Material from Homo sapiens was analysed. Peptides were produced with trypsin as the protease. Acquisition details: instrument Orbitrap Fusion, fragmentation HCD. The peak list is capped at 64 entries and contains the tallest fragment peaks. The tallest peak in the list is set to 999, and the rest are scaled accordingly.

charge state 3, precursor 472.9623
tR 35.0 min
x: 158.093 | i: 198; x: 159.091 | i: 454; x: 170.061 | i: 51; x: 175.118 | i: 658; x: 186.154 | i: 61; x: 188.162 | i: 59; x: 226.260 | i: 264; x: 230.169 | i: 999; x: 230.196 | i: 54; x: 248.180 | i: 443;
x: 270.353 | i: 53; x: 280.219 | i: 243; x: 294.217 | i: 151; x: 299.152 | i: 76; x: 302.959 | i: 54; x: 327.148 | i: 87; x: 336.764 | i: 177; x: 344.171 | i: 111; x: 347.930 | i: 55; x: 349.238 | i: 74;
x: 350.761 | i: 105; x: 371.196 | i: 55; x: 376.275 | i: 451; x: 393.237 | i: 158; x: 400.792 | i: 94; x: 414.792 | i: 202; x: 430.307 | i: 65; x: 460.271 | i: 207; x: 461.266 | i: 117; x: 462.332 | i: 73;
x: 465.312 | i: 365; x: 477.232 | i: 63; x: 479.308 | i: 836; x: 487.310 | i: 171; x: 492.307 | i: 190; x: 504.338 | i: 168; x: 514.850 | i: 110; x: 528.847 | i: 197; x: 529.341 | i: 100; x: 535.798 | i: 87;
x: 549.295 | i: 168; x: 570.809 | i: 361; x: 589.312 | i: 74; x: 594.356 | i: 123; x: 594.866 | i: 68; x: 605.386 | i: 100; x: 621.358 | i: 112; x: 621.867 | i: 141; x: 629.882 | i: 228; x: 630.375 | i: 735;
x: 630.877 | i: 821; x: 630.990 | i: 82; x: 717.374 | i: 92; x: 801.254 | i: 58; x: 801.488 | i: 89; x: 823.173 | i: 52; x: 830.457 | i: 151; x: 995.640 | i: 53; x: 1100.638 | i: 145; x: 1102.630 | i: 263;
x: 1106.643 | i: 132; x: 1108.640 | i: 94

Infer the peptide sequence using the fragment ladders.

Since the precursor at m/z 472.9623 has charge 3+, its neutral mass is 1415.865 Da.

Take water plus a proton (19.018) as the start and read the y series from the C-terminus:
y1 175.118: +156.100 = R
y3 460.271: +285.153 = a mass that would fit E + R, or V + W
y4 589.312: +129.041 = E
y5 717.374: +128.062 = Q
y6 830.457: +113.083 = L/I
From the last y ion to the intact peptide (MH+): 586.42 = K(+229.16) with the terminal +229.16

These steps get as far as [+229.1629]-K[+229.1629]LQE<gap 285.153>R, leaving the gaps open. Read L as L or I.

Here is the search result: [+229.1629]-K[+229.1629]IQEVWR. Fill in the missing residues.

- VW: calculated 285.148, observed 285.153
Peptide mass: 1415.865 Da (calculated).

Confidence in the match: 0.99
Explained peaks:
158.09,y1-17
159.09,Imm-W
175.12,y1
230.17,whole tag
294.22,b1^2+
344.17,y2-17
350.76,b2^2+
371.20,internal IQE
414.79,b3^2+
460.27,y3
479.31,b4^2+
528.85,b5^2+
589.31,y4
717.37,y5
830.46,y6